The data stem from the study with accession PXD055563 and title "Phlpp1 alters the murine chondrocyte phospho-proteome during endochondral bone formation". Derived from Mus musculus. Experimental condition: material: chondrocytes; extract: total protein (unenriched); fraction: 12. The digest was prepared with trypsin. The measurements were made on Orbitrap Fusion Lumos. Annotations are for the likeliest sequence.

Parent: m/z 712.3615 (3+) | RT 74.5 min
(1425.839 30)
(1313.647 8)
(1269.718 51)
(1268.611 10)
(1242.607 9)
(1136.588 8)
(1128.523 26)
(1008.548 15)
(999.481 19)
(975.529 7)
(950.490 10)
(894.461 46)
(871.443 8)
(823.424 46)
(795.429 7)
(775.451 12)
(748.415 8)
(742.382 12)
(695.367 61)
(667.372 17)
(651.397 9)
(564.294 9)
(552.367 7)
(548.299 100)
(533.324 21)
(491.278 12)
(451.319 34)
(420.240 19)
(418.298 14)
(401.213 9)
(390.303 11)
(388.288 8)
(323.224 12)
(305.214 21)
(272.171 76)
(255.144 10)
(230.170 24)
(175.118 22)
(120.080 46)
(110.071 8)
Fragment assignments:
mz,ion
175.12,y1 +R
272.17,y2 +P
401.21,y3 +E
742.38,y6 +NQV
999.48,y8 +EQ
1128.52,y9 +E
420.24,b1 +[TMTpro]-D
491.28,b2 +A
548.30,b3 +G
695.37,b4 +F
823.42,b5 +Q
894.46,b6 +A
1136.59,b8 +LE
255.14,y2-NH3
667.37,a4
795.43,a5
120.08,imm F
305.21,whole tag
Call: [TMTpro]-DAGFQALEEQNQVEPR 0.99
Mods: a TMTpro tag on the N-terminus | Chemical formula: C85[13C]7H144N24[15N]2O32 | Calculated monoisotopic mass: 2134.0616 Da | Bond coverage: 12 of 15 | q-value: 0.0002 | Protein match: Golgi integral membrane protein 4 (Golim4, Q8BXA1)